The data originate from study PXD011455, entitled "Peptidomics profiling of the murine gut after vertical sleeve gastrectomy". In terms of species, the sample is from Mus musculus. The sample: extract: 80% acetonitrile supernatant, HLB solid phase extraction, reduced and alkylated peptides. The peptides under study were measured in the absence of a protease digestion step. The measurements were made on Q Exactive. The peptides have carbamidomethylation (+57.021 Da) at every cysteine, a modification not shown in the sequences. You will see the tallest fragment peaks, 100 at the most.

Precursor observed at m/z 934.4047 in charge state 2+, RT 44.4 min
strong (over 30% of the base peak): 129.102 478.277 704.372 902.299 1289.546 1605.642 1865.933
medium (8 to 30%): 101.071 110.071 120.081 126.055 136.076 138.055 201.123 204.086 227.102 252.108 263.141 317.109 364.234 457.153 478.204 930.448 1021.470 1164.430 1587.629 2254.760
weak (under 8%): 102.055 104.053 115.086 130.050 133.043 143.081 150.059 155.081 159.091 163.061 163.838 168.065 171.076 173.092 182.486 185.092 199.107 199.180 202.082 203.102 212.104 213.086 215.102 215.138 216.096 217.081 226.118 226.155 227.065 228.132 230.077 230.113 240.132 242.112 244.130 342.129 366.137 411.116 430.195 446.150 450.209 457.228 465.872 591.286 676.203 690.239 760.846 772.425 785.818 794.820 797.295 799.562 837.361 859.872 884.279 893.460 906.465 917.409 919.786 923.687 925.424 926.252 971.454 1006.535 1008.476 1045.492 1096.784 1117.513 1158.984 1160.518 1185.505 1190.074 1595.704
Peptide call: IIHNPEPEDDESNDLM
Estimated confidence: 0.99
Monoisotopic mass: 1866.7942 Da; Precursor error: +0.4 ppm; Backbone bonds with an ion: 8 of 15; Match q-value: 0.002; Organism: Mus musculus
Fragment ions: immonium E at 102.055; immonium M at 104.053; immonium H at 110.071; y1 at 150.059; a2 at 199.180; y2 at 263.141; internal SND at 317.109; internal PED at 342.129; b3 at 364.234; internal SNDL at 430.195; internal DESN at 446.150; internal PEDD at 457.153; b8-NH3(2+) at 457.228; internal HNPE at 478.204; b4 at 478.277; b6 at 704.372; b14-NH3(2+) at 794.820; b15(2+) at 859.872; b9 at 1045.492; b10 at 1160.518; y10 at 1164.430; b11 at 1289.546; b14-H2O at 1587.629; b14 at 1605.642